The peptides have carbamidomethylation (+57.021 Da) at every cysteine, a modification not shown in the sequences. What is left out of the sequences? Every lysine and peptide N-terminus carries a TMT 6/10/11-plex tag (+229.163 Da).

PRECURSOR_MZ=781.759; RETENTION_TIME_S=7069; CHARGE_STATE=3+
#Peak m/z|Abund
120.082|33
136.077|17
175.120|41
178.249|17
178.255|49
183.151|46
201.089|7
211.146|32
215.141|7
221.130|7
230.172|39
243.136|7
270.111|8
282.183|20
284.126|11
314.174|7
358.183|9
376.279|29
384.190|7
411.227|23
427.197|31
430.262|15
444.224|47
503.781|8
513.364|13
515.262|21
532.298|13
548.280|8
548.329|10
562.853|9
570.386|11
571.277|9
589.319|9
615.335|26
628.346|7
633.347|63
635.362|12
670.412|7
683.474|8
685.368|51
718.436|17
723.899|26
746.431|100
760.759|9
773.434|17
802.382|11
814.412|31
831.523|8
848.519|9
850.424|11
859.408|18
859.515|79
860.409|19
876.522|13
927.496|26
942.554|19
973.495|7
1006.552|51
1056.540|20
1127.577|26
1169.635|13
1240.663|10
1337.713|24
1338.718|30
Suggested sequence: NSTTLLM(+15.99)PLAELEGIAPGDR, almost certain
Modifications: oxidation on M7
Chemical formula: C98[13C]4H172N25[15N]O34S
Source protein: Peptidase C14, ICE, catalytic subunit p20, active site (Dhaf_4147, B8FTR3)
Protein positions: 63-82
Organism: Desulfitobacterium hafniense
Residues the ladder does not order: N1-T3, P17-D19
What each peak is:
175.120 y1
444.224 y4
515.262 y5
628.346 y6
685.368 y7
814.412 y8
927.496 y9
1056.540 y10
1127.577 y11
1240.663 y12
1337.713 y13
532.298 b3
633.347 b4
746.431 b5
859.515 b6
1006.552 b7
427.197 y4-NH3
615.335 b4-H2O
942.554 b7-CH4SO
718.436 a5
831.523 a6
183.151 int. PL-CO
201.089 int. AE
211.146 int. PL
215.141 int. TL
243.136 int. EL
270.111 int. PGD
282.183 int. PLA
314.174 int. LAE
358.183 int. LM(+15.99)P
411.227 int. PLAE
230.172 cleaved tag
1338.718 y13 13C

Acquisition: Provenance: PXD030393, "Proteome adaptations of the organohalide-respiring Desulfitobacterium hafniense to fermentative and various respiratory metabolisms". The biological material was derived from Desulfitobacterium hafniense DCB-2. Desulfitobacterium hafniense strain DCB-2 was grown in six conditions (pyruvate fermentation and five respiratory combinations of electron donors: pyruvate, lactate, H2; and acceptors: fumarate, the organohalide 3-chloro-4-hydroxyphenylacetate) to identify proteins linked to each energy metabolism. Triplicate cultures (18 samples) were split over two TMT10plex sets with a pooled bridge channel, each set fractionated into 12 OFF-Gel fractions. Sample conditions: strain: DCB-2; material: cells; extract: OFF-Gel peptide fraction; fraction: 01. Proteins were proteolysed with trypsin. Spectra were acquired by HCD fragmentation; the instrument was Orbitrap Fusion Lumos.